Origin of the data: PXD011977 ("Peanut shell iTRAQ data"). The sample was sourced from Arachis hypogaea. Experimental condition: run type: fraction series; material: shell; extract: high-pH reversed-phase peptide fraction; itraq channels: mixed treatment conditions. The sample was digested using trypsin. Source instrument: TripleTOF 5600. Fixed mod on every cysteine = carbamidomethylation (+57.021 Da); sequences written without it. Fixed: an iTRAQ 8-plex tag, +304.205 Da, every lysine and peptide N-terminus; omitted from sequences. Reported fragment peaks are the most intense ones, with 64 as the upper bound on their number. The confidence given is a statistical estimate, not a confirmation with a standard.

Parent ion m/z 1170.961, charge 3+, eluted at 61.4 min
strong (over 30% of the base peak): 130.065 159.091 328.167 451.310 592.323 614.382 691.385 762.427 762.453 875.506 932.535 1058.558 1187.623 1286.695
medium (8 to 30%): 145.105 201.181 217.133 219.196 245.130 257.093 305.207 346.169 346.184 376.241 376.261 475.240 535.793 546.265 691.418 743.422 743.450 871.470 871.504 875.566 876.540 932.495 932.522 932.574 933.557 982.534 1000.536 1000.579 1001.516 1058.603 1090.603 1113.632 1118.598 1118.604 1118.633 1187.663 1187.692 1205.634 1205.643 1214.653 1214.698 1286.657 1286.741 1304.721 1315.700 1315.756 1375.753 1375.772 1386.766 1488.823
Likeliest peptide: ATDVALGWSVALGSPFTFATTLEQEYK (99%)
Chemical formula: C148[13C]14H248N36[15N]2O48
Bond coverage: 18 of 26
Residues the ladder does not order: A1-D3, G13-F18, T21-L22
Peak identities: {"159.09": "immonium W", "217.13": "int PF-28", "245.13": "int PF", "451.31": "y1", "592.32": "b3", "614.38": "y2", "691.39": "b4", "743.42": "y3", "762.43": "b5", "871.47": "y4", "875.51": "b6", "932.54": "b7", "982.53": "y5-18", "1000.54": "y5", "1118.60": "b8", "1187.62": "b9-18", "1205.64": "b9", "1214.65": "y7", "1286.70": "b10-18", "1304.72": "b10", "1315.70": "y8", "1375.75": "b11", "1386.77": "y9", "1488.82": "b12"}